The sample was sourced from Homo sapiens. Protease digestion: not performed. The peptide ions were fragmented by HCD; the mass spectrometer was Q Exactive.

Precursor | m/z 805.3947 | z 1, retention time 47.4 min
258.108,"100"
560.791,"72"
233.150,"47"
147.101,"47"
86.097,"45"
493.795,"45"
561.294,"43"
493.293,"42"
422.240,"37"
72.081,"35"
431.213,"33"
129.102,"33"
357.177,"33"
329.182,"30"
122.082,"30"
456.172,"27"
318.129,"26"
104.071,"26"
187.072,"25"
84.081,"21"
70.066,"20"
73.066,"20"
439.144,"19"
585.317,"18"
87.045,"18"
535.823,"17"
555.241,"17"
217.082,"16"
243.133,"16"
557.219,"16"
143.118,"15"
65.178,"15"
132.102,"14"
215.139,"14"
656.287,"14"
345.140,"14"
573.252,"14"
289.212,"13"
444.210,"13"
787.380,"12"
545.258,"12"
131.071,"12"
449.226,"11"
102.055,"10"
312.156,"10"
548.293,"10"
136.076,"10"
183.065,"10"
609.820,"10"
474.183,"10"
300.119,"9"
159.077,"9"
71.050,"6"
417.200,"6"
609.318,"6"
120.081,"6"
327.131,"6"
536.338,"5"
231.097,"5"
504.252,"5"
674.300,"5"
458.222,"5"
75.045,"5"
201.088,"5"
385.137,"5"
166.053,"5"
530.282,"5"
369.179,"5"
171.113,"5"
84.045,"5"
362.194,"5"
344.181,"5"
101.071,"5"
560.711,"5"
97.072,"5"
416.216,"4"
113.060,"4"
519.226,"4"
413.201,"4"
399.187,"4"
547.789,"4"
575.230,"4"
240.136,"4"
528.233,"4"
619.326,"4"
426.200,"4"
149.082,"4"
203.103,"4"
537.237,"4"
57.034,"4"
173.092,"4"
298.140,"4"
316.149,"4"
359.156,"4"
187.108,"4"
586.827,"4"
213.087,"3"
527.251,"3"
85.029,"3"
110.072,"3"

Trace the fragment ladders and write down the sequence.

The precursor m/z of 805.3947 at charge 1+ translates to a neutral mass of 804.387 Da.

For the y series, read from the C-terminus and start from water plus a proton (19.018):
y1 132.102: +113.084 = L/I
y2 233.150: +101.048 = T
y3 362.194: +129.044 = E
y4 449.226: +87.032 = S
y5 548.293: +99.067 = V
y6 619.326: +71.033 = A
Gap between the last y ion and the whole peptide (MH+): 186.07 = perhaps W, or A + D, or E + G (order unknown)

b ions, from the N-terminus, starting at a proton (1.007):
b? 187.072: +186.065 = perhaps W, or A + D, or E + G (order unknown)
b? 258.108: +71.036 = A
b? 357.177: +99.069 = V
b? 444.210: +87.033 = S
b? 573.252: +129.042 = E
b? 674.300: +101.048 = T
Whole peptide (MH+, less water) minus the last b ion: 113.08 = L/I

Partial sequence: [gap 186.065]AVSETL. L stands for leucine or isoleucine, which have the same mass.

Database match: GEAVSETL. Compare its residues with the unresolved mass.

GE accounts for the 186.065 gap (calc. 186.064).
Peptide mass: 804.387 Da (calculated).

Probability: 0.99
Labelled peaks: 72.081 V immonium | 84.045 E-H2O immonium | 86.097 L/I immonium | 102.055 E immonium | 132.102 y1 | 159.077 a2 | 187.072 b2 | 215.139 y2-H2O | 233.150 y2 | 258.108 b3 | 298.140 internal VSE-H2O | 300.119 internal SET-H2O | 316.149 internal VSE | 318.129 internal SET | 329.182 a4 | 344.181 y3-H2O | 357.177 b4 | 362.194 y3 | 416.216 a5 | 417.200 internal VSET | 426.200 b5-H2O | 431.213 y4-H2O | 444.210 b5 | 449.226 y4 | 530.282 y5-H2O | 545.258 a6 | 548.293 y5 | 555.241 b6-H2O | 573.252 b6 | 619.326 y6 | 656.287 b7-H2O | 674.300 b7 | 787.380 prec-H2O